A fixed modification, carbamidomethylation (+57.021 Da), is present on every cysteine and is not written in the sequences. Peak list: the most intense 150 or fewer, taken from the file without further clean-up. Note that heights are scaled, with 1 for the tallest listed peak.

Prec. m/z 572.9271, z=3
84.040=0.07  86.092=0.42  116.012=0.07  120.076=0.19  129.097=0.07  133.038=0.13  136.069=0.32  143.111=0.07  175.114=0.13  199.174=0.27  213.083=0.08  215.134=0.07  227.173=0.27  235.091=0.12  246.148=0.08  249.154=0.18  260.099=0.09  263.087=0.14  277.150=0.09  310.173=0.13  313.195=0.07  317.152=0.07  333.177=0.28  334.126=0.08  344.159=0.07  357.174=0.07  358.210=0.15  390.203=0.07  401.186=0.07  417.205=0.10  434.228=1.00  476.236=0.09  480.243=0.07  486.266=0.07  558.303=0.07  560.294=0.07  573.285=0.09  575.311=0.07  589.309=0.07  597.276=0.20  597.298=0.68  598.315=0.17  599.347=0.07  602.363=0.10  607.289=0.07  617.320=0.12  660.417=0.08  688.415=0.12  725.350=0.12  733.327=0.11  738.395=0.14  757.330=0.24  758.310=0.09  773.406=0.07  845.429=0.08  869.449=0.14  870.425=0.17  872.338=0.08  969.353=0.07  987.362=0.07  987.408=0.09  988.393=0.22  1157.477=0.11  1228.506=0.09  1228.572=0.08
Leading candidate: LLMMAGIDDCYTSAR, very high, 99%
Modified residues: only the fixed ones
Formula: C71H117N19O24S3
Theoretical neutral mass: 1715.7681 Da
Precursor mass error: -5.0 ppm
Intensity explained: 36%
Bonds covered: 10 of 14
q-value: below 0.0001
Source protein: Small ribosomal subunit protein uS5 (RPS2, P15880)
Species: Homo sapiens
Observed mass: 1715.759 Da
Residues whose order the peaks leave open: T12-R15
Ions assigned: b2 at 227.173; internal-MMA at 334.126; internal-AGID at 357.174; b3 at 358.210; y4-17 at 417.205; y4 at 434.228; b5 at 560.294; y5 at 597.298; b6 at 617.320; y6 at 757.330; b8 at 845.429; y7 at 872.338; y8-18 at 969.353; y8 at 987.362; y10 at 1157.477; y11 at 1228.506

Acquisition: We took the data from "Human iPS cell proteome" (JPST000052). Species sampled: Homo sapiens. Experimental condition: strain: 201B7 (induced pluripotent stem cell line); material: cells. Peptides were generated by digestion with trypsin. Data were collected on TripleTOF 5600.